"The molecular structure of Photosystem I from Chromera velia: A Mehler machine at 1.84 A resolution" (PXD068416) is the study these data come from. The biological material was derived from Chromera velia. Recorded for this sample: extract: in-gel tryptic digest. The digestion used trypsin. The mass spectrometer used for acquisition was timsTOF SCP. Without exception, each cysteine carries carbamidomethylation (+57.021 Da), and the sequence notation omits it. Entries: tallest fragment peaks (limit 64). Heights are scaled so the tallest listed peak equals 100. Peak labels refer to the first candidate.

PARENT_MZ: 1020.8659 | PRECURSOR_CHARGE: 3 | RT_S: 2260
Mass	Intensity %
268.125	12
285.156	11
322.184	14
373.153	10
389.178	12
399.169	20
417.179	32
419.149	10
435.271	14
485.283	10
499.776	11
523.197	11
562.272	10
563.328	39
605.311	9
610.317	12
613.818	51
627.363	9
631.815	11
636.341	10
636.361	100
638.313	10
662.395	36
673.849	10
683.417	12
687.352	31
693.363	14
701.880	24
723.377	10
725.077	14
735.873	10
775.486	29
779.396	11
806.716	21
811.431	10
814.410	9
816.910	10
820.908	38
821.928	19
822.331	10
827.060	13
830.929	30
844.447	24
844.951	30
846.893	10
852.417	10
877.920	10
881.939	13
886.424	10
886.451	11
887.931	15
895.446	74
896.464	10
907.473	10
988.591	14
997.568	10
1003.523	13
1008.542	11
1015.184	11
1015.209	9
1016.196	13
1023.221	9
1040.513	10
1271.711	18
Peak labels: 322.18 y2, 435.27 y3, 563.33 y4, 662.40 y5, 775.49 y6, 988.59 y8, 1271.71 y11, 636.36 y11++, 701.88 y12++, 844.45 y15++, 997.57 b8, 613.82 b10++, 687.35 b11++, 735.87 b12++, 779.40 b13++, 895.45 b15++, 627.36 y11-H2O++, 693.36 y12-NH3++, 605.31 b10-NH3++, 820.91 b14-H2O++, 886.42 b15-H2O++, 1015.18 prec-NH3+++, 417.18 internal PSTM, 485.28 internal RLSQ, 610.32 internal PEGNVI, 844.95 y15++ iso1
Assignment: LWNRLSQVNDFPSTMPEGNVIVQIFR
Confidence: 99%
Mods: none | Precursor error: +3.5 ppm | Intensity explained: 60% | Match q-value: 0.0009 | Order not shown by the fragments: L1-V8, N9-D10, P16-G18, N19-V20, F25-R26